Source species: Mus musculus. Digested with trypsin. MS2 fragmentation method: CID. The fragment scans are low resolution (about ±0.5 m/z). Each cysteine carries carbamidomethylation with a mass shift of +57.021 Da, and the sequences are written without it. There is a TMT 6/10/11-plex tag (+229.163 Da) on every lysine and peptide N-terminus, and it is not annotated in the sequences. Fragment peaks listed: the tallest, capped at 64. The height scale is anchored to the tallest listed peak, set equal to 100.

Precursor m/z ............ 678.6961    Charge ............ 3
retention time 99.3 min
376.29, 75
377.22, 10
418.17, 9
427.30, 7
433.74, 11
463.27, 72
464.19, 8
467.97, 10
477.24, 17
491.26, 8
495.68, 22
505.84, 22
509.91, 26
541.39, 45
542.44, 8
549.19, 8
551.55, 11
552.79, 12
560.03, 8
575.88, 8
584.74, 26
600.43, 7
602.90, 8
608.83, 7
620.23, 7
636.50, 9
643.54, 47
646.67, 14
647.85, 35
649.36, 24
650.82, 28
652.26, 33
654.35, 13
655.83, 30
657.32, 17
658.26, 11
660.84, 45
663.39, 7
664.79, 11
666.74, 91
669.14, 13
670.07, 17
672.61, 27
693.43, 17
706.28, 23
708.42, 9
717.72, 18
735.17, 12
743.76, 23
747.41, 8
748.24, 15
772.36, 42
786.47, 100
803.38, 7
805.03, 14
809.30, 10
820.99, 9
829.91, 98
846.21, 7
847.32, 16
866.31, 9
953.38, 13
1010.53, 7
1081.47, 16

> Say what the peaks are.
376.29 y1 +K; 463.27 y2 +S; 649.36 y3 +W; 706.28 y4 +G; 866.31 y5 +C; 433.74 y5²⁺; 953.38 y6 +S; 477.24 y6²⁺; 1010.53 b7; 505.84 b7²⁺; 1081.47 b8 +A; 541.39 b8²⁺; 584.74 b9²⁺ +S; 664.79 b10²⁺ +C; 693.43 b11²⁺ +G; 786.47 b12²⁺ +W; 829.91 b13²⁺ +S; 820.99 b13-H2O²⁺; 377.22 y1+i; 464.19 y2+i

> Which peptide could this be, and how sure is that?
{"AIQPEELASCGWSK": "99%"}

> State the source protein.
Ras-specific guanine nucleotide-releasing factor RalGPS1 (Ralgps1, A2AR50), residues 68 to 81.

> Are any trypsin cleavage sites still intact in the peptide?
No missed sites.